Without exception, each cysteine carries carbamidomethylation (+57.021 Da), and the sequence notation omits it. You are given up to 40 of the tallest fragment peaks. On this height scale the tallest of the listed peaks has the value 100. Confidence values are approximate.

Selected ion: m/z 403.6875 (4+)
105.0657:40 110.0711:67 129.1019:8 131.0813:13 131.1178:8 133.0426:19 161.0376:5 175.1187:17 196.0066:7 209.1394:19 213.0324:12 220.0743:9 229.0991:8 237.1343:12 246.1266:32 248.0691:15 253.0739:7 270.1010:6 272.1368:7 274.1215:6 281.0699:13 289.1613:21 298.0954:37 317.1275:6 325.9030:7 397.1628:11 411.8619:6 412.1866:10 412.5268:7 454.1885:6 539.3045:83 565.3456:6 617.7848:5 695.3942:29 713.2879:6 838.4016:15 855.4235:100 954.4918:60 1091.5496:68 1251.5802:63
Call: SCICHVCGVHLNR
Conf.: 0.99
Other possibilities: none found
Modified residues: only the fixed ones
Molecular formula: C64H106N24O19S3
Explained intensity: 81%
Backbone bonds with an ion: 9 of 12
Annotated peaks:
* 110.0711 = imm. H
* 133.0426 = imm. C(cam)
* 175.1187 = y1
* 209.1394 = internal HV-28
* 220.0743 = a2
* 237.1343 = internal HV
* 246.1266 = internal CI-28
* 248.0691 = b2
* 270.1010 = internal CH-28
* 272.1368 = y2-17
* 274.1215 = internal CI
* 289.1613 = y2
* 298.0954 = internal CH
* 317.1275 = internal VCG
* 397.1628 = internal CHV
* 454.1885 = internal HVCG
* 539.3045 = y4
* 617.7848 = y10-17^2+
* 695.3942 = y6
* 838.4016 = y7-17
* 855.4235 = y7
* 954.4918 = y8
* 1091.5496 = y9
* 1251.5802 = y10

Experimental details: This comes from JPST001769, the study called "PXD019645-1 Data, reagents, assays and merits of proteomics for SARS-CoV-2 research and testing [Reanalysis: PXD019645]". enzyme=trypsin. Instrument: Orbitrap Fusion Lumos.